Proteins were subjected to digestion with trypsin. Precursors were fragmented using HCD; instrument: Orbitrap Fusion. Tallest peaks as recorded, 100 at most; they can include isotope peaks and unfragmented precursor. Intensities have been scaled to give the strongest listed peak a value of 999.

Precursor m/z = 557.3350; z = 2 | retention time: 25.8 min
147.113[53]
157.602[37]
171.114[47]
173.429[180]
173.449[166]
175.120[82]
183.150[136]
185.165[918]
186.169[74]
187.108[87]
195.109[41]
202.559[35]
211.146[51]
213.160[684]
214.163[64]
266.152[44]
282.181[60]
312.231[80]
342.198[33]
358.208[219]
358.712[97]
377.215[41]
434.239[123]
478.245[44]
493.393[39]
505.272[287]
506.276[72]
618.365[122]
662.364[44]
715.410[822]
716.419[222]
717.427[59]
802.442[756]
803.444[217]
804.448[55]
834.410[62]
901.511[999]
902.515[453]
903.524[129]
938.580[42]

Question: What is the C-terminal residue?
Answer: R = arginine.

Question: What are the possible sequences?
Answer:
1) VIVSPIAGTTR - 99%

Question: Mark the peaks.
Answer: y_1 +R = 175.120; y_3 +TT = 377.215; y_4 +G = 434.239; y_5 +A = 505.272; y_6 +I = 618.365; y_7 +P = 715.410; y_7 2+ = 358.208; y_8 +S = 802.442; y_9 +V = 901.511; b_2 +VI = 213.160; b_3 +V = 312.231; a_2 = 185.165; internal PI-CO = 183.150; internal VS = 187.108; internal PI = 211.146; internal PIA = 282.181; a_2 isotope = 186.169; b_2 isotope = 214.163; y_7 2+ isotope = 358.712; y_5 isotope = 506.276; y_7 isotope = 716.419; y_7 2nd isotope = 717.427; y_8 isotope = 803.444; y_8 2nd isotope = 804.448; y_9 isotope = 902.515; y_9 2nd isotope = 903.524